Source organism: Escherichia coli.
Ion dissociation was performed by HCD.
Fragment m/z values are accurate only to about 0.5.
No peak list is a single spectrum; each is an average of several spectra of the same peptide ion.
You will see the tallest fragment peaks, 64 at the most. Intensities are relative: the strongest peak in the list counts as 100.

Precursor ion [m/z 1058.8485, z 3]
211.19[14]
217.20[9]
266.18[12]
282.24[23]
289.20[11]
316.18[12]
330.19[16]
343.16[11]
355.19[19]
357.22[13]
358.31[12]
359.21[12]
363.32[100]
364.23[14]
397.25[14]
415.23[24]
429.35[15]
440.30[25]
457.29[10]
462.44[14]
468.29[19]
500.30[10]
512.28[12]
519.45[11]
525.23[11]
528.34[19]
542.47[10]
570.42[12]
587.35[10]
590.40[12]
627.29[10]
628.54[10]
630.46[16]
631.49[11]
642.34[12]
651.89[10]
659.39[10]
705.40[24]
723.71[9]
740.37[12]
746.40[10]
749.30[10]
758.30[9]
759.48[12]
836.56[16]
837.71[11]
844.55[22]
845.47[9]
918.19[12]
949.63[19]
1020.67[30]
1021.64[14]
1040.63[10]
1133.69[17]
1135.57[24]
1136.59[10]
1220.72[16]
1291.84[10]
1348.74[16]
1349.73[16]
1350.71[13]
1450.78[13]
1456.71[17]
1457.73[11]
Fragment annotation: 357.22 (y(3)); 949.63 (y(9)); 1020.67 (y(10)); 1133.69 (y(11)); 1220.72 (y(12)); 1291.84 (y(13)); 1348.74 (y(14)); 415.23 (b(4)); 528.34 (b(5)); 758.30 (b(7)); 397.25 (b(4)-H2O); 740.37 (b(7)-H2O); 500.30 (a(5)); 1349.73 (y(14)+i)
Proposed peptide: VVSEITESN(+0.98)GSSSMASVC(+57.02)GASLAL(+6.02)MDAGVPIK, probability 0.90
Mods: deamidation on N9, carbamidomethylation on C18 and a heavy SILAC label on L24
Explained intensity: 23%
Protein: Polyribonucleotide nucleotidyltransferase (pnp, P05055)
Location: 427-458